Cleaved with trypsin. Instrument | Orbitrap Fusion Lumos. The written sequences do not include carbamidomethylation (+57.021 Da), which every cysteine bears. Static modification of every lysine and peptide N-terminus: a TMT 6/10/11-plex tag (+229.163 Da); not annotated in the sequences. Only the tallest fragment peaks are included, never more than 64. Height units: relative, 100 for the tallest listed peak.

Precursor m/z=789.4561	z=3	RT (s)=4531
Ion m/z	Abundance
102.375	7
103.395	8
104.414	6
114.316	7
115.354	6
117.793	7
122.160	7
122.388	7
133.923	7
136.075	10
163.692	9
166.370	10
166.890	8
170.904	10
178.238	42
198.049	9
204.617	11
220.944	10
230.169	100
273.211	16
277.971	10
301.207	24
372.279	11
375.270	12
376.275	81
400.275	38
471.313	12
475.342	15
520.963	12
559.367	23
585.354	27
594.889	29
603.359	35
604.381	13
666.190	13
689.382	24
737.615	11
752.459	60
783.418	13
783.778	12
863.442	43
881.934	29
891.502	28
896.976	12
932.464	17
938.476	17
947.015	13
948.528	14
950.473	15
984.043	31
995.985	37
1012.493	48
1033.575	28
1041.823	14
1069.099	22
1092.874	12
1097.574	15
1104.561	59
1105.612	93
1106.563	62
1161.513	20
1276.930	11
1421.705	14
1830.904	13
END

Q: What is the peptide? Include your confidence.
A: AVANYDSVEAGEKVVK 0.99

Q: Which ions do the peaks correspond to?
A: 136.075: immonium Y, 230.169: whole tag, 273.211: a1, 301.207: b1, 372.279: a2, 376.275: y1, 400.275: b2, 471.313: b3, 475.342: y2, 559.367: y6++, 585.354: b4, 594.889: y7++, 689.382: y15+++, 752.459: y10++, 783.778: prec-NH3+++, 863.442: b6, 891.502: y12++, 896.976: b13++, 932.464: b7-H2O, 948.528: y13++, 950.473: b7, 984.043: y14++, 1033.575: y15++